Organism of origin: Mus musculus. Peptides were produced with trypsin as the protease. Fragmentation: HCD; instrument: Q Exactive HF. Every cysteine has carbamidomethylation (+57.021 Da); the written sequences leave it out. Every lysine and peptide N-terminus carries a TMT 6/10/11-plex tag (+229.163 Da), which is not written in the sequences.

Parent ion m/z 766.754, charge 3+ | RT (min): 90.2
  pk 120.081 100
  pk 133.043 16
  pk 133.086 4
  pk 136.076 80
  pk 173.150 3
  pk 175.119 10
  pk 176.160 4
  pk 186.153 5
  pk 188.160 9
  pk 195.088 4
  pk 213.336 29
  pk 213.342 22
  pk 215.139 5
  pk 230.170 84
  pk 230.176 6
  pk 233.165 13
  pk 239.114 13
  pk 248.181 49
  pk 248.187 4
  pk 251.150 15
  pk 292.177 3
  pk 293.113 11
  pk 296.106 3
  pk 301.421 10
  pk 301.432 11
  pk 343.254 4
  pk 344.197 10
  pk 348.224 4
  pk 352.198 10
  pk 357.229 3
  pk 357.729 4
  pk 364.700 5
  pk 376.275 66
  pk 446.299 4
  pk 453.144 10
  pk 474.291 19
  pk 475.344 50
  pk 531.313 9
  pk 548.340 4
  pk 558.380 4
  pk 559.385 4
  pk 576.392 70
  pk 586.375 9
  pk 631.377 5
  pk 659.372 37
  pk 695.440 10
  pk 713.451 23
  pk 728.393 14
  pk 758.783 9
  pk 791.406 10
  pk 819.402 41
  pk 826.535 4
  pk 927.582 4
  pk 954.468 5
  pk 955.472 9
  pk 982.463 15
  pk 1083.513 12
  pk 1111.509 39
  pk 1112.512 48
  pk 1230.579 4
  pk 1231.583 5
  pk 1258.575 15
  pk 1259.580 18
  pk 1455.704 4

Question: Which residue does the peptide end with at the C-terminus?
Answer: Lysine, K.

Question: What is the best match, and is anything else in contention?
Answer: PFGQCYEFLTLHTVK
Confidence in the match: 0.99

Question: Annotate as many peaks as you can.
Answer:
  120.081 immonium F
  133.043 immonium C(cam)
  136.076 immonium Y
  215.139 LT internal
  230.170 cleaved tag
  239.114 HT internal
  251.150 LH internal
  293.113 YE internal
  348.224 y4-H2O 2+
  352.198 TLH internal
  357.229 y4 2+
  376.275 y1
  446.299 a2
  453.144 CYE internal
  474.291 b2
  475.344 y2
  531.313 b3
  558.380 y3-H2O
  576.392 y3
  631.377 a4
  659.372 b4
  695.440 y4-H2O
  713.451 y4
  791.406 a5
  819.402 b5
  826.535 y5
  927.582 y6
  954.468 a6
  982.463 b6
  1083.513 a7
  1111.509 b7
  1112.512 b7 isotope
  1230.579 a8
  1231.583 a8 isotope
  1258.575 b8
  1259.580 b8 isotope

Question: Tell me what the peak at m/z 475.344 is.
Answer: At m/z 475.344: y2, corresponding to the last 2 residues (VK), charge 1+.

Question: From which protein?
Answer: Ubiquitin carboxyl-terminal hydrolase 9X (Usp9x, P70398), residues 258 to 272.